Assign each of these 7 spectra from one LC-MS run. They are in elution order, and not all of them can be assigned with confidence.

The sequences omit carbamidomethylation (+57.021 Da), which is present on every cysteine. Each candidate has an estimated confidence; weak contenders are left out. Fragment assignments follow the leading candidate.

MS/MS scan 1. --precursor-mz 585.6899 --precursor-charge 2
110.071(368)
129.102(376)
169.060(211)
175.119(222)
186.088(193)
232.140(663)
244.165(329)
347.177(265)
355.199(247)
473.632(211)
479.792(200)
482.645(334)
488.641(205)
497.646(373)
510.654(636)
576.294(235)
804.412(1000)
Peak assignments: -
Shortlist: no confident match

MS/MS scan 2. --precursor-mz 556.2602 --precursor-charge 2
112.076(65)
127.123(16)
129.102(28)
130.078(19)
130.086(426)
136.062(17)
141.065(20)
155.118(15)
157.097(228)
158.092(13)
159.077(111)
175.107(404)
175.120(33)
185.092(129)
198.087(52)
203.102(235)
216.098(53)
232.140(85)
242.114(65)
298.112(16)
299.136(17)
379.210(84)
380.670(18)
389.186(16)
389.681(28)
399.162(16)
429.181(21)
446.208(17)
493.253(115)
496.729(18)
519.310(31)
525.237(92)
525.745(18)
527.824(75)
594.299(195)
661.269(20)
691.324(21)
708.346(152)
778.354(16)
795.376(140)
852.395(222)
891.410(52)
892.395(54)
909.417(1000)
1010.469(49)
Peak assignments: -
Shortlist: not identified

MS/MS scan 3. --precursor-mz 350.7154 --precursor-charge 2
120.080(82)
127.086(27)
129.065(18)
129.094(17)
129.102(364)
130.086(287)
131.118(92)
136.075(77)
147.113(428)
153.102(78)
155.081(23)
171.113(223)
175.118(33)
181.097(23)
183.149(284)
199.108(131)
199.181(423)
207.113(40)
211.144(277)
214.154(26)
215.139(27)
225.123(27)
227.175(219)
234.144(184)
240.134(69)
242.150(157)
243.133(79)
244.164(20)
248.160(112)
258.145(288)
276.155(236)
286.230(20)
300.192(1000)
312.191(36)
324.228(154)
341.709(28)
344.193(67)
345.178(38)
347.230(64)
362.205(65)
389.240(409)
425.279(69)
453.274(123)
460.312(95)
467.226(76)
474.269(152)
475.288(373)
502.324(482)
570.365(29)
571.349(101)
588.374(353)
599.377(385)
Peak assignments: -
Shortlist: no peptide assigned

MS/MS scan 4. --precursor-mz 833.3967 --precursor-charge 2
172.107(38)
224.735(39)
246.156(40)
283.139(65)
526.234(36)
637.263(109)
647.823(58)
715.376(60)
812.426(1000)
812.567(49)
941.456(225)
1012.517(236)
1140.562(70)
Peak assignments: y2+ 246.156, y7+ 715.376, y8+ 812.426, y9+ 941.456, y10+ 1012.517, y11+ 1140.562, y13++ 647.823, b6+ 526.234, b7-NH3+ 637.263, a2+ 172.107, internal PGQ 283.139
Shortlist:
1. AQDGPGQAEPPAATEAR	good, 90%

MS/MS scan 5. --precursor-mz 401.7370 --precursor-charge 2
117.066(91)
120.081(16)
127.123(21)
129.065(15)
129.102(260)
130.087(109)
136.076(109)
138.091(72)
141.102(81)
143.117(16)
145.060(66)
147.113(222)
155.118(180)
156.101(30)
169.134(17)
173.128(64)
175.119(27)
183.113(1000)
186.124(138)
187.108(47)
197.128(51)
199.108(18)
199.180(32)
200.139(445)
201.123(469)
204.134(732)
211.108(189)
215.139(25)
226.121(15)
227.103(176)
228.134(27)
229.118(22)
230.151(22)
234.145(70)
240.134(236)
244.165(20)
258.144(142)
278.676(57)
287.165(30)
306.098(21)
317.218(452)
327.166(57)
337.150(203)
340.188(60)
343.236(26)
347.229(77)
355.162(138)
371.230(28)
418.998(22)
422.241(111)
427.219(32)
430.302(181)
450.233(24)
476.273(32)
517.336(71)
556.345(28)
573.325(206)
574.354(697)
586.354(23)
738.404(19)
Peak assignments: y1+ 147.113, y2+ 204.134, y3+ 317.218, y4+ 430.302, y5+ 517.336, y6+ 574.354, b2+ 229.118, y1-H2O+ 129.102, y1-NH3+ 130.087, y2-H2O+ 186.124, y2-NH3+ 187.108, y6-H2O+ 556.345, y6-H2O++ 278.676, b2-H2O+ 211.108, b4-H2O+ 355.162, a2+ 201.123, a3+ 258.144, internal GS-CO 117.066, internal GS 145.060, internal GSII 371.230
Shortlist:
1. EVGSIIGK	firm, 98%

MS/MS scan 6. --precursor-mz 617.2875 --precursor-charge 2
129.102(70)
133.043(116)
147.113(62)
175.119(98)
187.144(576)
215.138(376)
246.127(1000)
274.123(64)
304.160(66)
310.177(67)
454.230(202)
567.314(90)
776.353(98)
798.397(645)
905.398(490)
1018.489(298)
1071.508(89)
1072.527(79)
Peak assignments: -
Shortlist: unassigned

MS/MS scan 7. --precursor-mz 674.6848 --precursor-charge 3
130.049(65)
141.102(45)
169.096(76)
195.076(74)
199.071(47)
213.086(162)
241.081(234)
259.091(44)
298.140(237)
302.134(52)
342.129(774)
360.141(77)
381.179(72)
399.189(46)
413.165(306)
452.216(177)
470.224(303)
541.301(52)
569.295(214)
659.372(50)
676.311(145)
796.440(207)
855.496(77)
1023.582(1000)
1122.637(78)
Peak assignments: y6+ 659.372, y8+ 855.496, y10+ 1023.582, y11+ 1122.637, y16++ 796.440, b1+ 130.049, b2+ 259.091, b3+ 360.141, b2-H2O+ 241.081, b3-H2O+ 342.129, b4-H2O+ 413.165, internal AP-CO 141.102, internal AP 169.096, internal PAE 298.140, internal ETA 302.134, internal ETAP 399.189, internal PAETA 470.224, internal PVEKS 541.301, internal PAETAV 569.295
Shortlist:
1. [Acetyl]-SETAPAETAVPAPVEKSPAK	good, 90%

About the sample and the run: organism=Canis lupus familiaris. Serum-free media cleared by stepwise centrifugation and 0.22 µm filtration; sEVs pelleted by ultracentrifugation (P100); TCA precipitation; DTT/iodoacetic acid; trypsin; SCX and C18 tip cleanup; EASY-nLC 1200 with Q Exactive Plus, data-dependent MS/MS. Conditions of this sample: strain: MDCK; material: small extracellular vesicles (100,000 g pellet) from conditioned medium; medium: culture medium without fetal bovine serum. The digestion used trypsin.